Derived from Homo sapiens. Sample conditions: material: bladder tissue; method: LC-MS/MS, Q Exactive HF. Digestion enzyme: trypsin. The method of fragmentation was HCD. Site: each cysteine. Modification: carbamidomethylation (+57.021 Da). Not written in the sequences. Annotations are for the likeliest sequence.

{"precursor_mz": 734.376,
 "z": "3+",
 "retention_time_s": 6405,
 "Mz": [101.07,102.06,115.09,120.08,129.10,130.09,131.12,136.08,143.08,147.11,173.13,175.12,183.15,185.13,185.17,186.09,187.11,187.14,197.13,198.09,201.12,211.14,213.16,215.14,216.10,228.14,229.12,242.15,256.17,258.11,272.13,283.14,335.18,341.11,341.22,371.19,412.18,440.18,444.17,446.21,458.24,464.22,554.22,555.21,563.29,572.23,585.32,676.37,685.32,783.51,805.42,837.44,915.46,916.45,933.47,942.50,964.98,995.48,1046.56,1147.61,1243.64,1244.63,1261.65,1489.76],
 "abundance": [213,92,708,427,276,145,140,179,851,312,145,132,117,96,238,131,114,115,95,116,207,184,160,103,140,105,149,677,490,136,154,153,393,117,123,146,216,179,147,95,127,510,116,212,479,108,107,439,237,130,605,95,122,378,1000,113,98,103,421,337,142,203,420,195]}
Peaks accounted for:
y(1) 147.11
y(3) 335.18
y(4) 464.22
y(5) 563.29
y(6) 676.37
y(7) 805.42
y(8) 933.47
y(9) 1046.56
y(10) 1147.61
y(11) 1261.65
y(13) 1489.76
b(1) 143.08
b(2) 256.17
y(1)-H2O 129.10
y(1)-NH3 130.09
y(4)-H2O 446.21
y(8)-H2O 915.46
y(8)-NH3 916.45
y(8)-H2O^2 458.24
y(11)-H2O 1243.64
y(11)-NH3 1244.63
y(18)-NH3^2 964.98
a(1) 115.09
internal IV-CO 185.17
internal QG 186.09
internal TL-CO 187.14
internal TL-H2O 197.13
internal NT-H2O 198.09
internal DI-CO 201.12
internal IV 213.16
internal TL 215.14
internal NT 216.10
internal IN 228.14
internal DI 229.12
internal IQ 242.15
internal QE 258.11
internal DGV 272.13
internal LQE 371.19
imm. Q 101.07
imm. E 102.06
Likeliest peptide: [Carbamyl]-VIQGDGVDINTLQEIVEGMK, probability 0.99
Monoisotopic mass: 2200.1045 Da | Source protein: Nicotinamide phosphoribosyltransferase (NAMPT, P43490) | Precursor neutral mass: 2200.106 Da | Stretches of unproven order: Q3-V7, D8-I9, G18-M19